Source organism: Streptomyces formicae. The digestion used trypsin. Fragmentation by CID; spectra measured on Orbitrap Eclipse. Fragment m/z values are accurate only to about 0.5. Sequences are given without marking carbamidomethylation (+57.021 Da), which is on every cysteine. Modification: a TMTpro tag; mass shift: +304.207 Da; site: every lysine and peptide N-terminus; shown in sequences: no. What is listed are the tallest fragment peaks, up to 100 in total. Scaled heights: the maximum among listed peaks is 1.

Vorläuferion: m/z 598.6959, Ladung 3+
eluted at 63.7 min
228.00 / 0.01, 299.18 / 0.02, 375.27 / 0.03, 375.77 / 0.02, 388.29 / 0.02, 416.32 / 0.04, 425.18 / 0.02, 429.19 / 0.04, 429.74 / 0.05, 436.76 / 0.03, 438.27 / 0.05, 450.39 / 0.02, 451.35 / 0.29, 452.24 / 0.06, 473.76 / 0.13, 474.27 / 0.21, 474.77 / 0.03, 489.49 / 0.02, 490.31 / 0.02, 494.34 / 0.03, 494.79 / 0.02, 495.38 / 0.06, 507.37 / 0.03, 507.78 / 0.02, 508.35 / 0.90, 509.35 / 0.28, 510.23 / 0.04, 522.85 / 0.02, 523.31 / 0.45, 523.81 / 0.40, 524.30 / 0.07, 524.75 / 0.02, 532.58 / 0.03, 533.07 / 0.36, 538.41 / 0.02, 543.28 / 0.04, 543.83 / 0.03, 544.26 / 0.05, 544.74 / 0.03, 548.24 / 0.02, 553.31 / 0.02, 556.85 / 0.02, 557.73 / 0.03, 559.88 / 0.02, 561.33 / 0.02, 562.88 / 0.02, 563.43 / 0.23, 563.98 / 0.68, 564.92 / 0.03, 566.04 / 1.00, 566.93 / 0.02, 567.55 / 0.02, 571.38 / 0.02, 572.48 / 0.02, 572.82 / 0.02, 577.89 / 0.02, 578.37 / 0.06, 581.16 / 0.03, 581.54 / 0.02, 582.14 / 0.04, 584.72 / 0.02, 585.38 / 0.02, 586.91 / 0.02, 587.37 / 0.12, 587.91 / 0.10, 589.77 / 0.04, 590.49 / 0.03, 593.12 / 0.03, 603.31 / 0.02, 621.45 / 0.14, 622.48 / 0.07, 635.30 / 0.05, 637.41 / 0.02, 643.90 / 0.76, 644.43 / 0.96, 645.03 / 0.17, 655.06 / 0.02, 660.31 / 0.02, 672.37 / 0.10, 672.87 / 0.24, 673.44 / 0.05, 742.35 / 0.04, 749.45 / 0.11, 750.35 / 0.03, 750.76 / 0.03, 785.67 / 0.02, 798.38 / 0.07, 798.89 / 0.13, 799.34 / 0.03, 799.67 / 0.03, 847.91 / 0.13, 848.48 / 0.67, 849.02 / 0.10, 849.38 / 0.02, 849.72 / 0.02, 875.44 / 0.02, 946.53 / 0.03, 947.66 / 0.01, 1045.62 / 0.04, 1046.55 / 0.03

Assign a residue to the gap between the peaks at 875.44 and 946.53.
The spacing comes out at 71.09. That corresponds to alanine (A), residue mass 71.04.

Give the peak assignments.
y1 +K at 451.35, y2 +G at 508.35, y3 +L at 621.45, y4 +Q at 749.45, y5 +V at 848.48, b4 at 561.33, b8 at 875.44, b8^2+ at 438.27, b9 +A at 946.53, b9^2+ at 473.76, b10 +V at 1045.62, b10^2+ at 523.31, b11^2+ +Q at 587.37, b12^2+ +L at 643.90, b13^2+ +G at 672.87, y2-H2O at 490.31, y1 M+1 at 452.24, y2 M+1 at 509.35, y3 M+1 at 622.48, y4 M+1 at 750.35, b9 M+1 at 947.66, b10 M+1 at 1046.55

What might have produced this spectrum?
AAGGVGSAAVQLGK, secure

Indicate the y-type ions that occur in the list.
y1, y2, y3, y4 and y5.